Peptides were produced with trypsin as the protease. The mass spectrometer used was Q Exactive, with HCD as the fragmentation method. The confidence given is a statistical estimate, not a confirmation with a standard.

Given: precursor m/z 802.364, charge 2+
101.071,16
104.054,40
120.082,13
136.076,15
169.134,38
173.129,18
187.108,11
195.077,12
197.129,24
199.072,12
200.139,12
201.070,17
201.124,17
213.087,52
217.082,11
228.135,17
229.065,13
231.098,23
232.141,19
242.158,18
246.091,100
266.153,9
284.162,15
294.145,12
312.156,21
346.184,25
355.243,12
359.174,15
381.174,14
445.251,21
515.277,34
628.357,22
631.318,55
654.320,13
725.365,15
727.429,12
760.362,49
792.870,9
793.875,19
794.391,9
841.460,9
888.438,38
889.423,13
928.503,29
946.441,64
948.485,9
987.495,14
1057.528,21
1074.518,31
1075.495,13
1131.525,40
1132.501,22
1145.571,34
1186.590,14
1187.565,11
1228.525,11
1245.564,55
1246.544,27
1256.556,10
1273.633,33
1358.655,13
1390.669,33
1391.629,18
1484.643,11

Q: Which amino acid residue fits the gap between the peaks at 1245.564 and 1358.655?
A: Delta = 113.091; match: leucine or isoleucine (L/I) (residue mass 113.084).

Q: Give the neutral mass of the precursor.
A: Multiplying (m/z − 1.00728) by 2 gives a neutral mass of 1602.713 Da.

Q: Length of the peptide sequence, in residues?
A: 14 residues.

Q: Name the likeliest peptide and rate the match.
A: MNINGQWEGEVNGR
Chance of being right: 90%

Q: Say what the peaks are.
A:
y2 +GR 232.14
y3 +N 346.18
y4 +V 445.25
y6 +GE 631.32
y7 +E 760.36
y8 +W 946.44
y10 +GQ 1131.53
y11 +N 1245.56
y12 +I 1358.66
b2 +MN 246.09
b3 +I 359.17
y11-NH3 1228.53
b2-NH3 229.07
immonium Q 101.07
immonium M 104.05